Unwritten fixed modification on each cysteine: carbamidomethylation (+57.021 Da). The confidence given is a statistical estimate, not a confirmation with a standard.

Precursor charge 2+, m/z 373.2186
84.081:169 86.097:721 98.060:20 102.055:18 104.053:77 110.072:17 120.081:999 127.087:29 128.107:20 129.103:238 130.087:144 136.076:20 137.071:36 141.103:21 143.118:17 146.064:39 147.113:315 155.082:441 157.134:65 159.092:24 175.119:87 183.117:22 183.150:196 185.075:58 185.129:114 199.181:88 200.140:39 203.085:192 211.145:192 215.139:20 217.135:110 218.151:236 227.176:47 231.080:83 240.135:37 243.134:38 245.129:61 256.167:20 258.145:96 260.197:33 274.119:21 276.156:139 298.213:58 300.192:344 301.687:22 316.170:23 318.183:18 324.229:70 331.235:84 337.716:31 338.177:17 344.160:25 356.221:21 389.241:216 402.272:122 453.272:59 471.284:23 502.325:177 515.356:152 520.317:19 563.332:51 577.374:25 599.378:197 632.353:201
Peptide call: [+42.0106]-GMLAIAK
Chance of being right: 0.85
Runners-up: none
Modifications: acetylation on the N-terminus
Chemical formula: C33H60N8O9S
Theoretical neutral mass: 744.4204 Da
Precursor mass error: +3.0 ppm
Share of listed intensity explained: 37%
Bonds covered: 5 of 6
Neutral mass: 744.423 Da
Order not fixed by the main ion series: G1-M2
Fragment annotation: {"84.081": "imm(K-NH3)", "86.097": "imm(L/I)", "104.053": "imm(M)", "129.103": "y1-H2O", "130.087": "y1-NH3", "147.113": "y1", "200.140": "y2-H2O", "203.085": "a2", "218.151": "y2", "231.080": "b2", "256.167": "internal AIA", "298.213": "internal LAI", "316.170": "a3", "331.235": "y3", "402.272": "y4", "515.356": "y5"}

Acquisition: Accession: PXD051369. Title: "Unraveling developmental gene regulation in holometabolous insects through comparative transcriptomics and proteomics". Material from Bombyx mori was analysed. Sample conditions: material: whole animal; time: pupa, day 3 post-pupation; stage: pupa. Digested with trypsin. Instrument used: Orbitrap Exploris 480. Fragmentation used: HCD.